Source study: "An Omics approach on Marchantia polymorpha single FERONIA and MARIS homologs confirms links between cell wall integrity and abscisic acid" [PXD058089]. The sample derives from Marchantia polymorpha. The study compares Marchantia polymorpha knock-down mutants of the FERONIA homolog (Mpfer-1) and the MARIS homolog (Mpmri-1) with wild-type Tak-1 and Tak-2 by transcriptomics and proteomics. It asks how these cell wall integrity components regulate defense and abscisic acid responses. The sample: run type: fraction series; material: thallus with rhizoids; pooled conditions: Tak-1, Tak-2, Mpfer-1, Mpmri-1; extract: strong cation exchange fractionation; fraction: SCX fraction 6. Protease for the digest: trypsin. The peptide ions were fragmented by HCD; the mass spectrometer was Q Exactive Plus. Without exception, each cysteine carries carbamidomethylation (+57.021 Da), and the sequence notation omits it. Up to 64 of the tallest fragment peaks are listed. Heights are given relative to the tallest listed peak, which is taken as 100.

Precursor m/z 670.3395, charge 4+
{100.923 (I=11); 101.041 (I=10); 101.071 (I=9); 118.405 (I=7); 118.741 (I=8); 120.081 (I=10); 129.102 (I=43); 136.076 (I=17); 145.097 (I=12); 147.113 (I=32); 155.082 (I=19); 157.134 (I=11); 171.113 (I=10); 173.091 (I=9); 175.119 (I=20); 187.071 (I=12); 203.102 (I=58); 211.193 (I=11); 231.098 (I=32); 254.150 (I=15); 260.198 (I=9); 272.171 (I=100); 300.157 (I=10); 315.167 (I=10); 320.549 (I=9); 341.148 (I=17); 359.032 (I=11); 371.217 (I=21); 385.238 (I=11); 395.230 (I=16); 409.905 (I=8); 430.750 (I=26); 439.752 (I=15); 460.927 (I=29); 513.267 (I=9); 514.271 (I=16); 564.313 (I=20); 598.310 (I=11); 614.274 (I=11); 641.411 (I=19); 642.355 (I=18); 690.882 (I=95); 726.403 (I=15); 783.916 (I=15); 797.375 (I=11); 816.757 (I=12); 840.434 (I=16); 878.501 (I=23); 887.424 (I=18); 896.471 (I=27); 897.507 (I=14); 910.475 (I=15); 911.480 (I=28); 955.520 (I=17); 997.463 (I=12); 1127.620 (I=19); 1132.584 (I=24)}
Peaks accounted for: {"y14++": 690.88, "a2": 203.10, "b2": 231.10, "y14+++": 460.93, "y19++": 896.47, "y11++": 564.31, "y1": 175.12, "y6": 641.41, "y11": 1127.62, "y13++": 642.36, "int(PGAD)": 341.15, "int(PGV)": 254.15, "y15++": 726.40, "y16++": 783.92, "y25+++": 816.76, "b12++": 614.27, "y7++": 385.24, "Q immonium": 101.07}
Best candidate: TEGDVKQEPGADAPGVTAADQGPALKR
Match confidence: 0.90
Other candidates: nothing close
Formula: C112H184N34O42
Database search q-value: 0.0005
Species: Marchantia polymorpha
Order not fixed by the main ion series: T1-E2, G3-E8, P9-A11, G15-V16, T17-D20, G22-K26